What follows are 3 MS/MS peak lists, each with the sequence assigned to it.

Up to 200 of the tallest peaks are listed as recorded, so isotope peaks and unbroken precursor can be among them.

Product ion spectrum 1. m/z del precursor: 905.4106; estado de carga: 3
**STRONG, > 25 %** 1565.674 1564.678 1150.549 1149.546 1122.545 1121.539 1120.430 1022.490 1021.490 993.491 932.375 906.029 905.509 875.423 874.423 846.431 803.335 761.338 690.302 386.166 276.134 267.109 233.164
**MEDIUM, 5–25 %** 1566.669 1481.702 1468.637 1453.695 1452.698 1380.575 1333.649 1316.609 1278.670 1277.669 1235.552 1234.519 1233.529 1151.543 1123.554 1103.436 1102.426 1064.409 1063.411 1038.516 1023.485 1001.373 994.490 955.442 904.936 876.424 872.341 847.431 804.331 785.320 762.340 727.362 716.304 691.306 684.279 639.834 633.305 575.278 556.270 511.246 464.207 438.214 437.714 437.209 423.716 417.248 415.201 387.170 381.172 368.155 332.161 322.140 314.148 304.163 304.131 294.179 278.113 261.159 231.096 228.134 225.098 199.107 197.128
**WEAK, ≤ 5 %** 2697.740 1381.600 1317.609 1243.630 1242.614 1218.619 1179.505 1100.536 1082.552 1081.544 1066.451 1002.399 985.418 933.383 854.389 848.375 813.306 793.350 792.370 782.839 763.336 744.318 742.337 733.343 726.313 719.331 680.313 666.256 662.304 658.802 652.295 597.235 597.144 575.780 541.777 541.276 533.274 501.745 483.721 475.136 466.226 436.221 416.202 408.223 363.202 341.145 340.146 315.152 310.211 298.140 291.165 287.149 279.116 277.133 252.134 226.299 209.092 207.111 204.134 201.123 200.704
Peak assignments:
- y2-18, 231.096
- internal LF-28, 233.164
- internal LF, 261.159
- internal HE, 267.109
- internal FQ, 276.134
- b2-17, 287.149
- internal PEA, 298.140
- internal PSF-18, 314.148
- internal PSF-18 isotope, 315.152
- internal PSF, 332.161
- y3-18, 368.155
- b6^2+, 381.172
- y3, 386.166
- y3 isotope, 387.170
- b7^2+, 437.714
- b7^2+ isotope, 438.214
- b3, 464.207
- b8^2+, 511.246
- y5, 556.270
- b9^2+, 575.278
- b9^2+ isotope, 575.780
- internal PSFLGM, 633.305
- b11-17^2+, 658.802
- a5, 662.304
- b5, 690.302
- b5 isotope, 691.306
- y6, 716.304
- a6, 733.343
- b6-17, 744.318
- b6, 761.338
- b6 isotope, 762.340
- y14^2+, 782.839
- y7-18, 785.320
- y7, 803.335
- y7 isotope, 804.331
- a7, 846.431
- a7 isotope, 847.431
- b7, 874.423
- b7 isotope, 875.423
- b7 2nd isotope, 876.424
- y8, 932.375
- y8 isotope, 933.383
- a8, 993.491
- a8 isotope, 994.490
- b8, 1021.490
- b8 isotope, 1022.490
- b8 2nd isotope, 1023.485
- y9, 1063.411
- y9 isotope, 1064.409
- y10-18, 1102.426
- y10-18 isotope, 1103.436
- y10, 1120.430
- b9, 1149.546
- b9 isotope, 1150.549
- b9 2nd isotope, 1151.543
- y11, 1233.529
- b11-17, 1316.609
- b11-17 isotope, 1317.609
- y12, 1380.575
- y14, 1564.678
- y14 isotope, 1565.674
- y14 2nd isotope, 1566.669
Top hit: FRC[Carbamidomethyl]PEALFQPSFLGMESC[Carbamidomethyl]GIHET with an M+1 precursor
Match confidence: very likely
Observed mass: 2713.210 Da (M+1 peak) | Order not shown by the fragments: F1-C3, P4-E5, P10-S11, G19-I20, H21-T23

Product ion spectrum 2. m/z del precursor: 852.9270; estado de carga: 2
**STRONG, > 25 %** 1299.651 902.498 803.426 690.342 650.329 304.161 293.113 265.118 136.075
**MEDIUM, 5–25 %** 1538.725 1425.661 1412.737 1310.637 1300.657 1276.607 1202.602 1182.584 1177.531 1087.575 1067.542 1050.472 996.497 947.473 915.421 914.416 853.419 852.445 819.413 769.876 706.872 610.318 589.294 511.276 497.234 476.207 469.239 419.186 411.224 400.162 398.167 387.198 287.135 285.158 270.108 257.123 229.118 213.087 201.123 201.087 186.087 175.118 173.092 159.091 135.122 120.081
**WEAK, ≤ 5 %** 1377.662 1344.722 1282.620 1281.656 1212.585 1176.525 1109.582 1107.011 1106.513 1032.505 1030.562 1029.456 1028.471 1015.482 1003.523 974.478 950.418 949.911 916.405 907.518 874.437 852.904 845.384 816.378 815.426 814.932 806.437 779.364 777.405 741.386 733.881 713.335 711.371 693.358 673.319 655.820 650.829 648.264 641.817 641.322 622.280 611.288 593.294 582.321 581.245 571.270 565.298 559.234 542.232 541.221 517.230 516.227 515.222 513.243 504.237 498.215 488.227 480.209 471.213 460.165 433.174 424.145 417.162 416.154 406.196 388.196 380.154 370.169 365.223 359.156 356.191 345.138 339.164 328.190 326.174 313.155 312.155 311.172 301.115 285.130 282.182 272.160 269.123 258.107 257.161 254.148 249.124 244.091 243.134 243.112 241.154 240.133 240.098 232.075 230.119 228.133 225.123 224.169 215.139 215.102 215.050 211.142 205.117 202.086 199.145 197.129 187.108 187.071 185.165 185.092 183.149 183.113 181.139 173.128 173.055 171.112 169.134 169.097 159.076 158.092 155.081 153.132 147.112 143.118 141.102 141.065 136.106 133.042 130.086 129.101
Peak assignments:
- immonium Y, 136.075
- internal IG-28, 143.118
- y1-17, 158.092
- internal IG, 171.112
- internal DG, 173.055
- y1, 175.118
- internal LP-28, 183.149
- internal PD-28, 185.092
- internal GQ, 186.087
- internal IT-18, 197.129
- internal LP, 211.142
- internal PD, 213.087
- internal IT, 215.139
- internal EL-18, 225.123
- internal QV, 228.133
- internal EL, 243.134
- internal TIG-18, 254.148
- a2, 265.118
- internal PDG, 270.108
- internal TIG, 272.160
- internal GQV, 285.158
- y2-17, 287.135
- b2, 293.113
- internal DGQ, 301.115
- y2, 304.161
- internal LPD, 326.174
- internal PDGQ, 398.167
- b3, 406.196
- y3, 419.186
- y4, 476.207
- internal PDGQV, 497.234
- y5, 589.294
- y11-17^2+, 593.294
- internal PDGQVI, 610.318
- y12-18^2+, 641.322
- y12-17^2+, 641.817
- y12^2+, 650.329
- y12^2+ isotope, 650.829
- y6-17, 673.319
- y6, 690.342
- y13^2+, 706.872
- y7, 803.426
- y8, 902.498
- y10, 1087.575
- y11, 1202.602
- y12-17, 1282.620
- y12, 1299.651
- y12 isotope, 1300.657
- y13, 1412.737
Top hit: YELPDGQVITIGN[Deamidated]ER
Match confidence: near certain
Observed mass: 1703.839 Da | Order not shown by the fragments: Y1-E2, G6-Q7

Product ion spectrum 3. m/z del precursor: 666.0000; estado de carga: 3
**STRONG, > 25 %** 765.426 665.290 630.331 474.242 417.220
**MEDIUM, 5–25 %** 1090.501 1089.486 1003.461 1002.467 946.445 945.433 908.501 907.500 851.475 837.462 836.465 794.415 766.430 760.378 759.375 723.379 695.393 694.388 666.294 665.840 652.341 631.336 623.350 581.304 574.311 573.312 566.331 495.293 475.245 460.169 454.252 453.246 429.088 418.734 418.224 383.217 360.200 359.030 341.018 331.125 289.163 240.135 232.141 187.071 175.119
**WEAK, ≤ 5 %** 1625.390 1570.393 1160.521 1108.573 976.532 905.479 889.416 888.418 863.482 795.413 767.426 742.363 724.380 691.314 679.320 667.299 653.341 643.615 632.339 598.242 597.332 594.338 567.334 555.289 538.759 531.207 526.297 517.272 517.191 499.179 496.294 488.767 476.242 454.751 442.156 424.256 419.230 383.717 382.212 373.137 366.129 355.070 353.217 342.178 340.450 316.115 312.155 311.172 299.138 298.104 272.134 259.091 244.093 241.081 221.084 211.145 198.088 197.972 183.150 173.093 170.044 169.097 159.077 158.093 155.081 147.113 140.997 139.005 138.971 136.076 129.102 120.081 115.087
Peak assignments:
- y1-17, 158.093
- internal AS, 159.077
- internal PA, 169.097
- y1, 175.119
- a2, 183.150
- internal GE, 187.071
- b2, 211.145
- y2, 232.141
- internal PAA, 240.135
- internal EE-18, 241.081
- internal GGE, 244.093
- internal EE, 259.091
- y3-17, 272.134
- y3, 289.163
- internal GEE-18, 298.104
- internal PAAA, 311.172
- internal GEE, 316.115
- internal SGGE, 331.125
- b4, 353.217
- y4, 360.200
- internal GGEE, 373.137
- internal PAAAA, 382.212
- y5, 417.220
- y5 isotope, 418.224
- y5 2nd isotope, 419.230
- b5, 424.256
- internal PAAAAA, 453.246
- y6, 474.242
- y6 isotope, 475.245
- b6, 495.293
- b6 isotope, 496.294
- b7, 566.331
- b7 isotope, 567.334
- y7, 573.312
- y7 isotope, 574.311
- b8, 623.350
- y8, 630.331
- y8 isotope, 631.336
- y8 2nd isotope, 632.339
- b9, 694.388
- b9 isotope, 695.393
- y9, 759.375
- y9 isotope, 760.378
- b10, 765.426
- b10 isotope, 766.430
- b11, 836.465
- b11 isotope, 837.462
- y10, 888.418
- b12, 907.500
- b12 isotope, 908.501
- y11, 945.433
- y11 isotope, 946.445
- b13-18, 976.532
- y12, 1002.467
- y12 isotope, 1003.461
- y13, 1089.486
- b15, 1108.573
- y14, 1160.521
Top hit: LPAAAAAGAAAASGGEEGVGGAGGR
Match confidence: near certain
Source protein: Exocyst complex component 8 (EXOC8, Q8IYI6) | Position in protein: 106-130 | Species: Homo sapiens | Observed mass: 1994.978 Da | Order not shown by the fragments: L1-P2

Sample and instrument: Organism of origin: Homo sapiens. Fragment ions were generated by HCD.